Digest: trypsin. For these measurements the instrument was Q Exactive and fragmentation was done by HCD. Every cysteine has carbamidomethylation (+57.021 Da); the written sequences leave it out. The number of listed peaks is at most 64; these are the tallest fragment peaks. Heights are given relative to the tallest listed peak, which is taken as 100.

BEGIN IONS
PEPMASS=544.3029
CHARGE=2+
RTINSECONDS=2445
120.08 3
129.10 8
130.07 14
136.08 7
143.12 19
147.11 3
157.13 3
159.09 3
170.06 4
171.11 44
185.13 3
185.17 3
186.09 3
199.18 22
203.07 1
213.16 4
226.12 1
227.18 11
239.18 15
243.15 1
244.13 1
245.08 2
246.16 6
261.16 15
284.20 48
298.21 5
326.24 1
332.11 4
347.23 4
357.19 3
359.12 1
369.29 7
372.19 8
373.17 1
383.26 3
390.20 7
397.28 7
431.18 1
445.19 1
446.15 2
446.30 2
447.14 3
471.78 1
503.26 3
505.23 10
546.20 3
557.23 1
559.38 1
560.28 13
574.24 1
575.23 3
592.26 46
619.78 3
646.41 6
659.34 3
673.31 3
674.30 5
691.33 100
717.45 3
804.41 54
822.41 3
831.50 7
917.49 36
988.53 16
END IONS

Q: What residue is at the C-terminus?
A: Lysine, written K.

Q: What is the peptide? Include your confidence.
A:
1. VALIVSDENK	firm

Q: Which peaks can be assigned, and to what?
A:
129.10	y1-H2O
143.12	a2
147.11	y1
157.13	internal AL-CO
171.11	b2
185.13	internal AL
185.17	internal IV-CO
199.18	internal LI-CO
203.07	internal SD
213.16	internal IV
227.18	internal LI
243.15	y2-H2O
244.13	y2-NH3
245.08	internal DE
261.16	y2
284.20	b3
298.21	internal ALI
326.24	internal LIV
332.11	internal SDE
359.12	internal DEN
369.29	a4
372.19	y3-H2O
373.17	y3-NH3
390.20	y3
397.28	b4
431.18	internal VSDE
446.15	internal SDEN
505.23	y4
575.23	y5-NH3
592.26	y5
673.31	y6-H2O
674.30	y6-NH3
691.33	y6
804.41	y7
917.49	y8
988.53	y9

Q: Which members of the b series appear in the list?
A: b2, b3 and b4.